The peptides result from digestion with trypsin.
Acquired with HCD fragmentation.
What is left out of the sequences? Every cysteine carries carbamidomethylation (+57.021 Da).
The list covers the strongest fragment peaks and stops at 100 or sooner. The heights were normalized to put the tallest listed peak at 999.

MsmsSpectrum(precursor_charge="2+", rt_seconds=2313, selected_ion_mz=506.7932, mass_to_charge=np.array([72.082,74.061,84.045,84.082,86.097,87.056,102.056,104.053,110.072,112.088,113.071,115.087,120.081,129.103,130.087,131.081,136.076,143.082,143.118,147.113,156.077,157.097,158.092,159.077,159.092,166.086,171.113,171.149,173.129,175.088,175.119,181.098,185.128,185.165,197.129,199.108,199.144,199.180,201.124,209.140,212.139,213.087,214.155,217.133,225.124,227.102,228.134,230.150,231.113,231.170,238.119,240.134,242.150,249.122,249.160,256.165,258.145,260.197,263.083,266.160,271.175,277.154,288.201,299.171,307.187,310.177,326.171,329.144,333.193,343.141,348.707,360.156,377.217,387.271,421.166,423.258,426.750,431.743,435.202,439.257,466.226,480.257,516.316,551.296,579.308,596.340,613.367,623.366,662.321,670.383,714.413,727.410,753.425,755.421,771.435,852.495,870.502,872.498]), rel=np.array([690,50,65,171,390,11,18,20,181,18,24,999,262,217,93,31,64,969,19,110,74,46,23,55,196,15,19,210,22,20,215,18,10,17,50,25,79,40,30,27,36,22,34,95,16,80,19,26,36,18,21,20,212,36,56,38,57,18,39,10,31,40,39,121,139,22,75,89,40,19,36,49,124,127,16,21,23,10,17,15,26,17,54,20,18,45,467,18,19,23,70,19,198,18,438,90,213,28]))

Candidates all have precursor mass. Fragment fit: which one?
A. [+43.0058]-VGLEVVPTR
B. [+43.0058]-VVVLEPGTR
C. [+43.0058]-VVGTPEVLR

C.

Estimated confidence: 99%
Matched peaks: 72.082 immonium V; 74.061 immonium T; 84.045 immonium E-18; 86.097 immonium L/I; 102.056 immonium E; 112.088 immonium R-17; 115.087 a1; 129.103 int(VG-28); 131.081 int(GT-28); 143.082 b1; 157.097 int(VG); 158.092 y1-17; 159.077 int(GT); 171.113 int(TP-28); 175.119 y1; 181.098 int(TP-18); 199.108 int(TP); 214.155 a2; 227.102 int(PE); 240.134 int(VGT-18); 242.150 b2; 258.145 int(VGT); 271.175 a3; 288.201 y2; 299.171 b3; 307.187 y5^2; 326.171 int(PEV); 348.707 y6-18^2; 377.217 y7-18^2; 387.271 y3; 426.750 y8-18^2; 439.257 int(PEVL); 516.316 y4; 596.340 y5-17; 613.367 y5; 714.413 y6; 753.425 y7-18; 771.435 y7; 852.495 y8-18; 870.502 y8